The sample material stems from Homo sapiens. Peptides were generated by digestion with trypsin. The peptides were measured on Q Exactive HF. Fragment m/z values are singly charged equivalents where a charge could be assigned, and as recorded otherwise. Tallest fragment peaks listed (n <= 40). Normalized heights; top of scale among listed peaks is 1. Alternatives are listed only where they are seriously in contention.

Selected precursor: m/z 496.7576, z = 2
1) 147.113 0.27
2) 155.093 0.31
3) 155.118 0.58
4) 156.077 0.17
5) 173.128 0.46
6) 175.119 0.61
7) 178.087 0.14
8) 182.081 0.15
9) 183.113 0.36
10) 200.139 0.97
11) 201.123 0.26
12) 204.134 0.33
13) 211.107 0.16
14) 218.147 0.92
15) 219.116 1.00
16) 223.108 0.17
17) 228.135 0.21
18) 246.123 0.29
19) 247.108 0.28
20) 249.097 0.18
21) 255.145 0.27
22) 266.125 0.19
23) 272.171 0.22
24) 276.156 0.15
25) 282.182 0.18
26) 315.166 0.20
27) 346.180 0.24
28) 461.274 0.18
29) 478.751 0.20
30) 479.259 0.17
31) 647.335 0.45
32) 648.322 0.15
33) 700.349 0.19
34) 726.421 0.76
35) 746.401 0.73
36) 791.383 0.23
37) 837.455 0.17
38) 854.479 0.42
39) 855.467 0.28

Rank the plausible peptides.
* M(ox)VVGESGLGK | very high

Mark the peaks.
  147.113 y1 +K
  204.134 y2 +G
  461.274 y5 +SGL
  647.335 y7 +GE
  746.401 y8 +V
  247.108 b2 +M(ox)V
  346.180 b3 +V
  315.166 y7-H2O²⁺
  183.113 b2-CH4SO
  282.182 b3-CH4SO
  219.116 a2
  228.135 int. GLG

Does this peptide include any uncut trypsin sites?
No, none.